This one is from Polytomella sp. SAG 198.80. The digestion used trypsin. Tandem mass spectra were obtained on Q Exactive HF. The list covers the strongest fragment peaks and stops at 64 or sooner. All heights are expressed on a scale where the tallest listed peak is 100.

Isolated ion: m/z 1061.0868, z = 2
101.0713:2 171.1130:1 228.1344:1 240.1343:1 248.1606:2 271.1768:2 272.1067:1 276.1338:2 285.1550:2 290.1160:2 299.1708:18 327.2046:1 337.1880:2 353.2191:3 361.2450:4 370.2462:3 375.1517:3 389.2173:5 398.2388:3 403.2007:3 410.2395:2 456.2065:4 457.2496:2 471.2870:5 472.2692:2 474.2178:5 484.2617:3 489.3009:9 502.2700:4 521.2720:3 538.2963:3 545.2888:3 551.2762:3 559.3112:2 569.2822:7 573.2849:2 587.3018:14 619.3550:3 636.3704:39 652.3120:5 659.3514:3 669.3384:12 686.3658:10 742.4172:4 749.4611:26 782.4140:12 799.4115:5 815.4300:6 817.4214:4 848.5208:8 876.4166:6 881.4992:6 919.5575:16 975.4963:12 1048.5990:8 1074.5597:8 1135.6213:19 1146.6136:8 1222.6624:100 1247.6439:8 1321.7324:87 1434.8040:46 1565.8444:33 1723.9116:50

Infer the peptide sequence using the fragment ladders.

Precursor at m/z 1061.0868 and 2+, hence neutral mass 2120.159 Da.

y series, C-terminal residue first, counted from water plus a proton (19.018):
y2 248.1606: +229.1428 = possibly K + T (order not shown)
y3 361.2450: +113.0844 = L/I
y4 489.3009: +128.0559 = Q
y5 636.3704: +147.0695 = F
y6 749.4611: +113.0907 = L/I
y7 848.5208: +99.0597 = V
y8 919.5575: +71.0367 = A
y9 1048.5990: +129.0415 = E
y10 1135.6213: +87.0223 = S
y11 1222.6624: +87.0411 = S
y12 1321.7324: +99.0700 = V
y13 1434.8040: +113.0716 = L/I
y14 1565.8444: +131.0404 = M
y16 1723.9116: +158.0672 = possibly A + S, or G + T (order not shown)
What is left from the last y ion to MH+: 397.25 = a gap, left open

b series (read from the N-terminus; start 1.007, a proton):
b2 171.1130: +170.1057 = possibly A + V, or G + L/I (order not shown)
b3 299.1708: +128.0578 = Q
b4 398.2388: +99.0680 = V

Result: <170.1057>QV<158.0672>MLVSSEAVLFQL<229.1428>, incomplete where a mass is shown. Read L as L or I.

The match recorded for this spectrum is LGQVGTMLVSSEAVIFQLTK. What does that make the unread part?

Gap 170.1057 -> LG (170.106)
Gap 158.0672 -> GT (158.069)
Gap 229.1428 -> TK (229.143)
The peptide's calculated mass is 2120.155 Da.

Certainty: high, 99%
Annotated peaks: immonium Q (101.0713), b2 (171.1130), internal QV (228.1344), y2 (248.1606), a3 (271.1768), internal GTM-H2O (272.1067), internal FQ (276.1338), internal GQV (285.1550), internal GTM (290.1160), b3 (299.1708), y3 (361.2450), a4 (370.2462), internal SSEA (375.1517), internal IFQ (389.2173), b4 (398.2388), internal GTML (403.2007), y4-H2O (471.2870), y4-NH3 (472.2692), y4 (489.3009), b6-H2O (538.2963), y10-H2O 2+ (559.3112), y5 (636.3704), b7-H2O (669.3384), y6 (749.4611), b8-H2O (782.4140), y7 (848.5208), b9-H2O (881.4992), y8 (919.5575), y9 (1048.5990), y10 (1135.6213), y11 (1222.6624), y12 (1321.7324), y13 (1434.8040), y14 (1565.8444), y16 (1723.9116)